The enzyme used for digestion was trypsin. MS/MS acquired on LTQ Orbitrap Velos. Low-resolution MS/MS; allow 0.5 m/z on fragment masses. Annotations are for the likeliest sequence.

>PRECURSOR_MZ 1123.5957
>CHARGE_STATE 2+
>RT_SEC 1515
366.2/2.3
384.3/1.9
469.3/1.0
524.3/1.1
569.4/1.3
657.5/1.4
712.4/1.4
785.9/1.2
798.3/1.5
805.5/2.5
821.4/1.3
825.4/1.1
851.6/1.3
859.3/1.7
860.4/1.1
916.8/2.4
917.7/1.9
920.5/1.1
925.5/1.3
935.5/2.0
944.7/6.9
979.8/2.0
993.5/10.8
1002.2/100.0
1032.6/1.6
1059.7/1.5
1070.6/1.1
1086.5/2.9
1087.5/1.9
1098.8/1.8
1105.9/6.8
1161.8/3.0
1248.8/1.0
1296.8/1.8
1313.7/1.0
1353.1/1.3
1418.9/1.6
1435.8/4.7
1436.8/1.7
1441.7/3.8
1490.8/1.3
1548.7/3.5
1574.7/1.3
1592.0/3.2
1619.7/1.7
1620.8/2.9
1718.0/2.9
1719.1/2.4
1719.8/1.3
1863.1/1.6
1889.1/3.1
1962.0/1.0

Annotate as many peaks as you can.
  805.5 y(7)
  1592.0 y(14)
  1086.5 b(10)
  1441.7 b(13) +KVK
  1718.0 b(15) +EF
  944.7 b(17)(2+) +GI
  1002.2 b(18)(2+) +D
  916.8 y(8)-NH3
  366.2 b(3)-H2O
  935.5 b(17)-H2O(2+)
  993.5 b(18)-H2O(2+) or b(18)-NH3(2+)
  1087.5 b(10) M+1
  1719.1 b(15) M+1

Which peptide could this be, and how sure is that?
HFVALSTNTDKVKEFGIDPK (99%)